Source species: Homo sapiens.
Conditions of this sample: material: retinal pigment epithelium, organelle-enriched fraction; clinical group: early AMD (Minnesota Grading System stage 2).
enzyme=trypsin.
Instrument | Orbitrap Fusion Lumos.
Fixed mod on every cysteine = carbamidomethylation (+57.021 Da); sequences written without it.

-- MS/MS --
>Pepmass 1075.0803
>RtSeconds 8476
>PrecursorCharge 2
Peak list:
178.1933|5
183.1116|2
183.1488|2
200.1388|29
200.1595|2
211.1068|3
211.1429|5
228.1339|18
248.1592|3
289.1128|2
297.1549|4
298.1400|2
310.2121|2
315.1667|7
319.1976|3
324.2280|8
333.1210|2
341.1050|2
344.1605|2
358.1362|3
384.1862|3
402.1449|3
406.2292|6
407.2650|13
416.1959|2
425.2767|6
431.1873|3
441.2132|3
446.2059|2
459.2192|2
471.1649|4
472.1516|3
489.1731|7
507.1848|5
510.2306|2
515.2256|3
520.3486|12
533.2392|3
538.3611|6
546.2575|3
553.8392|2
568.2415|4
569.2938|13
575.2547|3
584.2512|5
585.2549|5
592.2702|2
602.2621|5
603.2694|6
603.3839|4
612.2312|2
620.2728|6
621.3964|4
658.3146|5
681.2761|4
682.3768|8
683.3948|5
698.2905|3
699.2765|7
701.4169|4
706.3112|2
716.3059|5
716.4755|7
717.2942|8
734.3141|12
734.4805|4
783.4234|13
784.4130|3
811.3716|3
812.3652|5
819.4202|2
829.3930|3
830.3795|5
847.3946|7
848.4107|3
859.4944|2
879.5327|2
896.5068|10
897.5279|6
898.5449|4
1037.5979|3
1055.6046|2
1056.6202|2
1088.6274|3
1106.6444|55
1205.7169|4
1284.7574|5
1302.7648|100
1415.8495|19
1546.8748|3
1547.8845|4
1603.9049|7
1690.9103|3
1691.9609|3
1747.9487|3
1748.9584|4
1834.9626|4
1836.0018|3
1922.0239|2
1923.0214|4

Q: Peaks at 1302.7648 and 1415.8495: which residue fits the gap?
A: The gap amounts to 113.0847; the matching residue is leucine or isoleucine (L/I) at residue mass 113.0841.

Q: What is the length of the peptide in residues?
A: 21 residues long.

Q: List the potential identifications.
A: NISSGSGMLPVPLLTIYSATK
Match confidence: confident
Other contenders: nothing close

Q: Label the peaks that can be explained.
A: 183.1488 = int. LP-28, 200.1388 = a2, 211.1068 = b2-17, 211.1429 = int. LP, 228.1339 = b2, 248.1592 = y2, 289.1128 = int. SGSG, 297.1549 = b3-18, 298.1400 = b3-17, 310.2121 = int. LPV, 315.1667 = b3, 319.1976 = y3, 324.2280 = int. PLL, 333.1210 = int. GSGM, 384.1862 = b4-18, 406.2292 = y4, 407.2650 = int. LPVP, 425.2767 = int. PLLT, 441.2132 = b5-18, 459.2192 = b5, 520.3486 = int. PVPLL, 538.3611 = int. PLLTI, 546.2575 = b6, 569.2938 = y5, 585.2549 = b7-18, 603.2694 = b7, 621.3964 = int. PVPLLT, 682.3768 = y6, 716.3059 = b8-18, 717.2942 = b8-17, 734.3141 = b8, 783.4234 = y7, 829.3930 = b9-18, 830.3795 = b9-17, 847.3946 = b9, 896.5068 = y8, 1088.6274 = y10-18, 1106.6444 = y10, 1205.7169 = y11, 1284.7574 = y12-18, 1302.7648 = y12, 1415.8495 = y13, 1546.8748 = y14, 1547.8845 = y14 isotope, 1603.9049 = y15, 1747.9487 = y17, 1748.9584 = y17 isotope, 1922.0239 = y19, 1923.0214 = y19 isotope

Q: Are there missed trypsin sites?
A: Missed cleavages: none.